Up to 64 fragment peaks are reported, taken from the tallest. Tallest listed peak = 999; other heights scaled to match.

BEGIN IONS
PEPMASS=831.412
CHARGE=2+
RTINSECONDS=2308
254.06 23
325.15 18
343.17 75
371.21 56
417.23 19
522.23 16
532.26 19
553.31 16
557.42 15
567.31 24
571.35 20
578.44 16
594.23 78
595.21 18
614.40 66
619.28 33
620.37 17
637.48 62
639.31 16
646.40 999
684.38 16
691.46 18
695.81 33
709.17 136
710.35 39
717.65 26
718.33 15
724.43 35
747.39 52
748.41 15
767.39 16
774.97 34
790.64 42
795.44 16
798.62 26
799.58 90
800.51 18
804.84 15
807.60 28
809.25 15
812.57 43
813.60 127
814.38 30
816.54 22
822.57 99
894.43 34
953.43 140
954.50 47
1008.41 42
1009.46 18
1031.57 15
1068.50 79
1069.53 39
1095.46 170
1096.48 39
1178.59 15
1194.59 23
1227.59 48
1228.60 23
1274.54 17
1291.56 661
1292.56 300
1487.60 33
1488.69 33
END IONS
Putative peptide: LTGVPVSNM[Oxidation]GASDIER
Certainty: 0.99
Elemental formula: C68H116N20O26S; Calculated mass: 1660.8090 Da; Backbone bonds with an ion: 13 of 15; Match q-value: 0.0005; Observed mass: 1660.809 Da; Residues the ladder does not order: G10-A11, I14-E15
Interpreted peaks:
254.06	b(3)-18
343.17	a(4)
371.21	b(4)
417.23	y(3)
532.26	y(4)
567.31	b(6)
619.28	y(5)
620.37	y(5) iso1
646.40	y(12)^2+
695.81	y(13)^2+
724.43	y(14)^2+
747.39	y(7)
748.41	y(7) iso1
774.97	y(15)^2+
822.57	precursor-18^2+
894.43	y(8)
1008.41	y(9)
1009.46	y(9) iso1
1095.46	y(10)
1096.48	y(10) iso1
1194.59	y(11)
1227.59	b(13)-18
1291.56	y(12)
1292.56	y(12) iso1
1487.60	b(15)
1488.69	b(15) iso1

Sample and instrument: The peptides come from proteins digested with trypsin. MS2 spectra: CID, acquired on LTQ Orbitrap Velos. Fragment tolerance: 0.5 m/z.